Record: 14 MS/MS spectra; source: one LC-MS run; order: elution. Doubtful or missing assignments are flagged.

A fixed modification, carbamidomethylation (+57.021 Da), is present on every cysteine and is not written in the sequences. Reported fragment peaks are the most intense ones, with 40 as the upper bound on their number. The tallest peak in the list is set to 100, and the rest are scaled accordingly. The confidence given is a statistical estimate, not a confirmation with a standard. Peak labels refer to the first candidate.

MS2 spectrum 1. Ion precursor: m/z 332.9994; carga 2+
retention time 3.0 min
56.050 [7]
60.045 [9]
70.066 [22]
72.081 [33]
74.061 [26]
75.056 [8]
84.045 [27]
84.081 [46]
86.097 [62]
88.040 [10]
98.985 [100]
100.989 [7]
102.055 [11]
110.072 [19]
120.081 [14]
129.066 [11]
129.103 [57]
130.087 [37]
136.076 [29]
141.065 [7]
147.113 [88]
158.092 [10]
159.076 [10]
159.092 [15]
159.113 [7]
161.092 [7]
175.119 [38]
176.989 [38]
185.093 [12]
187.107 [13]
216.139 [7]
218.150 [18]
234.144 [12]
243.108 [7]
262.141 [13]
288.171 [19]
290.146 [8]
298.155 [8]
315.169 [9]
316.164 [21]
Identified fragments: no assignments
Leading candidate: unidentified

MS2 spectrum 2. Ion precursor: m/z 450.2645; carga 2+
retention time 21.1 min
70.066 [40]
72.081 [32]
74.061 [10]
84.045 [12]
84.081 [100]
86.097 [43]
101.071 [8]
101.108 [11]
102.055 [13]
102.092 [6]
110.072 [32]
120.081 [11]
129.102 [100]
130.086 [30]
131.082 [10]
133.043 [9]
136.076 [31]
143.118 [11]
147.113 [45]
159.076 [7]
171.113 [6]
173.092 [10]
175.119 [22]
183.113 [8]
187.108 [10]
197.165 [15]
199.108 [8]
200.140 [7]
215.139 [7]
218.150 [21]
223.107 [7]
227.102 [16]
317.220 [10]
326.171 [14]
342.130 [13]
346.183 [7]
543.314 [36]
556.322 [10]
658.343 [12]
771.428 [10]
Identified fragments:
- y1, 147.113
- y2, 218.150
- y3, 317.220
- y5, 543.314
- y6, 658.343
- y7, 771.428
- y1-H2O, 129.102
- y1-NH3, 130.086
- y2-H2O, 200.140
- a1, 101.108
- internal-IDP, 326.171
- internal-DPE, 342.130
- Imm-P, 70.066
- Imm-V, 72.081
- Imm-E-H2O, 84.045
- Imm-K-NH3, 84.081
- Imm-L/I, 86.097
- Imm-E, 102.055
Leading candidate: KIDPEVAK
Est. probability: 95%
Modifications: none
Chemical formula: C40H70N10O13
Organism: Caenorhabditis elegans
Order not fixed by the main ion series: P4-E5

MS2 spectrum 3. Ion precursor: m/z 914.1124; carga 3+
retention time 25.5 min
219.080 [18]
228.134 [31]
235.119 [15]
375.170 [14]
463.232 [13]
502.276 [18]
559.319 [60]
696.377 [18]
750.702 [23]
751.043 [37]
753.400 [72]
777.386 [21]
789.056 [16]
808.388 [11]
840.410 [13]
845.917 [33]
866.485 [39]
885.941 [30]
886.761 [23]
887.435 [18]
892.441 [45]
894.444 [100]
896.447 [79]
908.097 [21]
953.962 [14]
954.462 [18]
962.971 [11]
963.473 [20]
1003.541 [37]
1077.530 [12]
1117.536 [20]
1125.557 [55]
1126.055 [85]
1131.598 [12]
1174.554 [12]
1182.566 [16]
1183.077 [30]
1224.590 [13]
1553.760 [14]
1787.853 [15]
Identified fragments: no assignments
Leading candidate: none found

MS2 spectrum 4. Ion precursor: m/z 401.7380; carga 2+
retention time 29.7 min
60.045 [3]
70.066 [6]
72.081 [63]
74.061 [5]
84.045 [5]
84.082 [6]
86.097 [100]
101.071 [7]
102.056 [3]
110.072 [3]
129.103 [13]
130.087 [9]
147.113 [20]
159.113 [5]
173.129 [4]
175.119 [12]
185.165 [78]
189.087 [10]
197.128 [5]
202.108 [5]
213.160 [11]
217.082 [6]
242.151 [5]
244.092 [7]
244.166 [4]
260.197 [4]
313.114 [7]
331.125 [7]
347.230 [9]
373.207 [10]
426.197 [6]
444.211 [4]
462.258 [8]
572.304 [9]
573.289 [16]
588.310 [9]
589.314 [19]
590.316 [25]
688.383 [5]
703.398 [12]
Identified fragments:
- y1, 147.113
- y2, 260.197
- y3, 347.230
- y4, 462.258
- y5, 590.316
- y6, 703.398
- b2, 213.160
- y1-H2O, 129.103
- y1-NH3, 130.087
- y5-H2O, 572.304
- y5-NH3, 573.289
- a2, 185.165
- internal-IQ, 242.151
- internal-QD, 244.092
- internal-QDS-H2O, 313.114
- internal-QDS, 331.125
- internal-IQDS, 444.211
- Imm-S, 60.045
- Imm-V, 72.081
- Imm-Q-NH3, 84.045
- Imm-K-NH3, 84.082
- Imm-L/I, 86.097
- Imm-Q, 101.071
Leading candidate: VIQDSIK
Est. probability: 95%
Modifications: none
Chemical formula: C35H63N9O12
Order not fixed by the main ion series: none

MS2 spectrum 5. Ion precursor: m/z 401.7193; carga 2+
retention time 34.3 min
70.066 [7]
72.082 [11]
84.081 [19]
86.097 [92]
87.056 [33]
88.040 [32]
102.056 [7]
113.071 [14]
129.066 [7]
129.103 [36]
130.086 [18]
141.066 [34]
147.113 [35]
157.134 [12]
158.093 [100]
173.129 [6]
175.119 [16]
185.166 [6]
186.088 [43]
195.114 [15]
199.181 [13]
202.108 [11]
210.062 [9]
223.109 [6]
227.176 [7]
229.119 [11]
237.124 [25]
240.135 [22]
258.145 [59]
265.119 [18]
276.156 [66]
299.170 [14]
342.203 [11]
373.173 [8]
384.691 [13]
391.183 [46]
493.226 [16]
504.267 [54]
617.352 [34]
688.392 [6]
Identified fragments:
- y1, 147.113
- y2, 276.156
- y3, 391.183
- y4, 504.267
- y5, 617.352
- y6, 688.392
- b2, 186.088
- b3, 299.170
- y1-H2O, 129.103
- y1-NH3, 130.086
- y2-H2O, 258.145
- y3-H2O, 373.173
- a1, 87.056
- a2, 158.093
- internal-LL-CO, 199.181
- internal-LL, 227.176
- internal-LD, 229.119
- internal-LLD, 342.203
- Imm-K-NH3, 84.081
- Imm-L/I, 86.097
- Imm-D, 88.040
- Imm-E, 102.056
Leading candidate: NALLDEK
Est. probability: 98%
Modifications: none
Chemical formula: C34H59N9O13
Organism: Caenorhabditis elegans
Order not fixed by the main ion series: none

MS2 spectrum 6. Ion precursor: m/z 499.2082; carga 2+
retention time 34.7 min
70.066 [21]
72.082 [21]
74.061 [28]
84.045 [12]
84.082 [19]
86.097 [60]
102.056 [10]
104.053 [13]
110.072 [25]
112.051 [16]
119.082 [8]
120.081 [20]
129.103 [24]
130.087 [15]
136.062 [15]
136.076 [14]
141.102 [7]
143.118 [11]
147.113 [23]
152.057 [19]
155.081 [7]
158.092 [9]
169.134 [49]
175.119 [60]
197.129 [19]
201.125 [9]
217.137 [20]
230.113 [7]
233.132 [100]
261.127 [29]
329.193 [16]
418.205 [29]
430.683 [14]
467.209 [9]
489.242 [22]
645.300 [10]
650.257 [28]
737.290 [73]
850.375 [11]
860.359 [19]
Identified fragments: no assignments
Leading candidate: no reliable match

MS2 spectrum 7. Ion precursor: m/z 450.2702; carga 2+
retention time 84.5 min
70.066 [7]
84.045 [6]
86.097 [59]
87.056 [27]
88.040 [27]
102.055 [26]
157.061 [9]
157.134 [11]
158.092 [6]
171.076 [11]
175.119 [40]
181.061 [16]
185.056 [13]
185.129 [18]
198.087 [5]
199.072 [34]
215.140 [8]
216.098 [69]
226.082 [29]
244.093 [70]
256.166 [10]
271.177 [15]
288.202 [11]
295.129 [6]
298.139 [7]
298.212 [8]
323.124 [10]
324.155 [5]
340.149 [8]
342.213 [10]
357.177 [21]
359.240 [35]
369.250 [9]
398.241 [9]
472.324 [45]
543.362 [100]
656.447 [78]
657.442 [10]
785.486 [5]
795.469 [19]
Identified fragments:
- y1, 175.119
- y2, 288.202
- y3, 359.240
- y4, 472.324
- y5, 543.362
- y6, 656.447
- y7, 785.486
- b2, 244.093
- b3, 357.177
- y1-NH3, 158.092
- y2-NH3, 271.177
- y3-NH3, 342.213
- b2-H2O, 226.082
- b3-NH3, 340.149
- a1, 87.056
- a2, 216.098
- internal-LA-CO, 157.134
- internal-LA, 185.129
- internal-ALA, 256.166
- internal-LAL, 298.212
- internal-LALA, 369.250
- Imm-E-H2O, 84.045
- Imm-L/I, 86.097
- Imm-E, 102.055
Leading candidate: NELALAIR
Est. probability: 98%
Modifications: none
Chemical formula: C39H70N12O12
Order not fixed by the main ion series: none

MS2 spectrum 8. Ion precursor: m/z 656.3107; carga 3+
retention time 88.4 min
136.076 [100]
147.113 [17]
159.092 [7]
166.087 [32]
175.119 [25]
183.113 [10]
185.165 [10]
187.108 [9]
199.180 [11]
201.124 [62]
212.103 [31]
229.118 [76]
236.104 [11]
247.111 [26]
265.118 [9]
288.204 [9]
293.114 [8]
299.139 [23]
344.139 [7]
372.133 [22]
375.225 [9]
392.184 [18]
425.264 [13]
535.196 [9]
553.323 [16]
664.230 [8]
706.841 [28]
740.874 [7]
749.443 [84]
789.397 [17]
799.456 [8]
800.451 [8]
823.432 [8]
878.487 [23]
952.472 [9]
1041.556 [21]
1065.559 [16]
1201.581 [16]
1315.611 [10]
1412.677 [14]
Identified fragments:
- y1, 175.119
- y11, 1315.611
- y12, 1412.677
- y12^2, 706.841
- b2, 229.118
- b3, 344.139
- a2, 201.124
- Imm-Y, 136.076
Leading candidate: DLDPNPGDLYPESLEHR
Est. probability: 50%

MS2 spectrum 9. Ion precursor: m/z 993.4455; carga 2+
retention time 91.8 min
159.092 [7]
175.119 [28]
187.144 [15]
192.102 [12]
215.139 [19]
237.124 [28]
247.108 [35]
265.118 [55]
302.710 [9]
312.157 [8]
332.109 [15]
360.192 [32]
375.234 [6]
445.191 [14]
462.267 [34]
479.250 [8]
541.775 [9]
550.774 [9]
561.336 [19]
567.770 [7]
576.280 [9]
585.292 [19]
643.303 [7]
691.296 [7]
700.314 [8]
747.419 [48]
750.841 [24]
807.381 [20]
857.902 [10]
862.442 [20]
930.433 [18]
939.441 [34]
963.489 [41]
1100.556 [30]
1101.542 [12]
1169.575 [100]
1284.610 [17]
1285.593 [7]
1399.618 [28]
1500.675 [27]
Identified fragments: no assignments
Leading candidate: unidentified

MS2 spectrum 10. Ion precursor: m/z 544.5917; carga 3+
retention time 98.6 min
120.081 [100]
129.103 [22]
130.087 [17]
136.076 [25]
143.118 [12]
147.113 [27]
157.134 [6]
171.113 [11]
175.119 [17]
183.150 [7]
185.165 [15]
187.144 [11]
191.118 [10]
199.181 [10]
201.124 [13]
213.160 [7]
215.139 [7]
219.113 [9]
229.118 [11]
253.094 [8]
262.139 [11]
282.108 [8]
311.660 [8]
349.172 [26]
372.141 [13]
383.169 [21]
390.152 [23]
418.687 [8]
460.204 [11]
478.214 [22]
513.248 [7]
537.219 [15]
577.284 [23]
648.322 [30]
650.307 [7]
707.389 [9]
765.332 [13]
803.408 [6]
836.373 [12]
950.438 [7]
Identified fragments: no assignments
Leading candidate: no confident match

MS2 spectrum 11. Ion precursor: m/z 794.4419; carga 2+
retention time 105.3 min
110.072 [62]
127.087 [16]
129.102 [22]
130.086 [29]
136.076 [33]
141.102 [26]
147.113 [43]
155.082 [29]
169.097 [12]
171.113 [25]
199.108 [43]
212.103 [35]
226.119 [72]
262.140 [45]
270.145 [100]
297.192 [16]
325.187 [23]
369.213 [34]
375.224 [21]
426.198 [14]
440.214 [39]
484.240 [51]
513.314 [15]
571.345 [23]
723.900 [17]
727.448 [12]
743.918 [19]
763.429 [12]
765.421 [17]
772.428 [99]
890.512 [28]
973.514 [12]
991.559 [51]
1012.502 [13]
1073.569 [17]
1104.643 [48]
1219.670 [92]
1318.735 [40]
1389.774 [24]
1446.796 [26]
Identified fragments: no assignments
Leading candidate: unidentified

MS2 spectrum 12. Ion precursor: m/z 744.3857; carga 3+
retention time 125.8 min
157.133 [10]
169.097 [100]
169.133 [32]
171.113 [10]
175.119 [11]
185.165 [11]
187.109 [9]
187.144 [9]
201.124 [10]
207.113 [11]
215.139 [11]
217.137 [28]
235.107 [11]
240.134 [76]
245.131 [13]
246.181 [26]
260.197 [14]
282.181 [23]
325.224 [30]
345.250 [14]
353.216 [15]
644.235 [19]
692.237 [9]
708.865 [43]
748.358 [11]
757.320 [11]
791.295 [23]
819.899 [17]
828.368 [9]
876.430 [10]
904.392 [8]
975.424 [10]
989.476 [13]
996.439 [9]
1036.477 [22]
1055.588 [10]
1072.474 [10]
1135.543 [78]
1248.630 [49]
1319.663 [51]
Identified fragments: no assignments
Leading candidate: no reliable match

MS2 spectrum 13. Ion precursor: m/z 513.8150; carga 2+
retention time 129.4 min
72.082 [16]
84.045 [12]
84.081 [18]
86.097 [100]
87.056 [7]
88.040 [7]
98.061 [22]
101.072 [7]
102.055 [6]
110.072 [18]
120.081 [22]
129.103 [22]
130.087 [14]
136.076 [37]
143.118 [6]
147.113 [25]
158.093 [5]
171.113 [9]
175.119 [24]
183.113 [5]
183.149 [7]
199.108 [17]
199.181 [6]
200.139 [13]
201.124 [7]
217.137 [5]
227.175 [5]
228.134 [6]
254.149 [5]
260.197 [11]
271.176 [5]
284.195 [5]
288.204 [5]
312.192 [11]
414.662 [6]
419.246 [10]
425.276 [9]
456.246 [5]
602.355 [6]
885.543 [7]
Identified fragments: no assignments
Leading candidate: no peptide assigned

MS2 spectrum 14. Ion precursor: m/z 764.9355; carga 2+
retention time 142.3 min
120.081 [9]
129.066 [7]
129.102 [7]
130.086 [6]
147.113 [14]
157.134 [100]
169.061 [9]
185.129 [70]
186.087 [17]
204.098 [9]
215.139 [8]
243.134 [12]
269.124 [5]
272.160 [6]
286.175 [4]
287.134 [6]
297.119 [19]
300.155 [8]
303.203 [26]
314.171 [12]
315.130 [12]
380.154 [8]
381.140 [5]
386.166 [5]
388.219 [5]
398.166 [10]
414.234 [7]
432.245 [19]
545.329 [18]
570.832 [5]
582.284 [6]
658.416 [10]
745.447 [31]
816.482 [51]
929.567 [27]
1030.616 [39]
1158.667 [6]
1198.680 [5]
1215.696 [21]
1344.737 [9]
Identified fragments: no assignments
Leading candidate: unassigned

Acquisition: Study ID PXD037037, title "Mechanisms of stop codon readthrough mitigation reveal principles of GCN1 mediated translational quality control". The study covers Caenorhabditis elegans and Homo sapiens. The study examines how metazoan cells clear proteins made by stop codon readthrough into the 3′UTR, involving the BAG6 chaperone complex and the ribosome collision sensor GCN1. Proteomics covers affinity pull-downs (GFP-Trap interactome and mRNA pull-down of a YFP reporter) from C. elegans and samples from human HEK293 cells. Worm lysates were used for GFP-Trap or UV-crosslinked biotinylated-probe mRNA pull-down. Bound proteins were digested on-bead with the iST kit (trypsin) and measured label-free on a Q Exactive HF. enzyme=trypsin. The mass spectrometer used was Q Exactive HF, with HCD as the fragmentation method.